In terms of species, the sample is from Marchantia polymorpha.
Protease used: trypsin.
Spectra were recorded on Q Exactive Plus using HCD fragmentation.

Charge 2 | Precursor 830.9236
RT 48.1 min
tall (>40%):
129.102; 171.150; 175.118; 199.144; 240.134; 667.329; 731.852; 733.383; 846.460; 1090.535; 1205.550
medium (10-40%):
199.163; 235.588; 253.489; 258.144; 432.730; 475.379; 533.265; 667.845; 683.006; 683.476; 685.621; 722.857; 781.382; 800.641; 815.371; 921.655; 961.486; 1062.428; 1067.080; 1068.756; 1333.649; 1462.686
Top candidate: VVEKDEDLSLAATDR [firm, 99%]
Mods: none | Molecular formula: C69H117N19O28 | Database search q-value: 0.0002 | Observed mass: 1659.833 Da
Fragment ions:
175.118: y1
533.265: y5
733.383: y7
846.460: y8
961.486: y9
1090.535: y10
1205.550: y11
1333.649: y12
667.329: y12 2+
1462.686: y13
731.852: y13 2+
781.382: y14 2+
199.144: b2
815.371: b7
722.857: y13-H2O 2+
171.150: a2
240.134: int EK-H2O
258.144: int EK